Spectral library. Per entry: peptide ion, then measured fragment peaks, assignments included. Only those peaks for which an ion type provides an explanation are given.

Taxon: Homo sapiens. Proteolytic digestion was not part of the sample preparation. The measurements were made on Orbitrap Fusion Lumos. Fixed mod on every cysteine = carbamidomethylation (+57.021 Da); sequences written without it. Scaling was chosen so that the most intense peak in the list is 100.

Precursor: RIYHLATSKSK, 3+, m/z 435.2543
(110.071 | 22) (imm. H)
(129.102 | 81) (y1-H2O)
(130.086 | 13) (y1-NH3)
(147.113 | 13) (y1)
(216.134 | 13) (y2-H2O)
(342.202 | 6) (b5^2+)
(377.721 | 7) (b6^2+)
(419.240 | 6) (b7-H2O^2+)
(433.254 | 27) (b3)
(449.271 | 6) (y4)
(542.320 | 34) (a4)
(550.319 | 15) (y5)
(570.314 | 100) (b4)
(603.342 | 5) (y6-H2O)
(621.354 | 34) (y6)
(734.440 | 9) (y7)
Certainty: firm

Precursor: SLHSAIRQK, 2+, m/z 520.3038
(110.071 | 4) (imm. H)
(129.102 | 4) (y1-H2O)
(173.128 | 3) (a2)
(320.171 | 2) (b3-H2O)
(338.182 | 6) (b3)
(425.213 | 1) (b4)
(431.272 | 1) (y3)
(544.356 | 2) (y4)
(615.393 | 5) (y5)
(702.425 | 21) (y6)
(821.472 | 10) (y7-H2O)
(839.484 | 47) (y7)
(893.495 | 2) (b8)
(952.566 | 3) (y8)
(1039.599 | 100) (precursor)
Certainty: firm

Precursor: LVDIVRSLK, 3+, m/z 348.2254
(129.102 | 9) (y1-H2O)
(130.086 | 12) (y1-NH3)
(147.113 | 13) (y1)
(185.165 | 29) (a2)
(187.107 | 7) (int VD-CO)
(201.123 | 46) (int SL)
(213.159 | 4) (b2)
(215.102 | 8) (int VD)
(229.118 | 6) (int DI)
(456.291 | 5) (y8-H2O^2+)
(484.286 | 5) (int DIVR)
(503.329 | 12) (y4)
(584.388 | 8) (y5-H2O)
(585.370 | 10) (y5-NH3)
(602.398 | 61) (y5)
(715.481 | 53) (y6)
(755.478 | 4) (a7)
(783.471 | 5) (b7)
(812.501 | 3) (y7-H2O)
(813.483 | 7) (y7-NH3)
(830.508 | 100) (y7)
(929.575 | 17) (y8)
Certainty: firm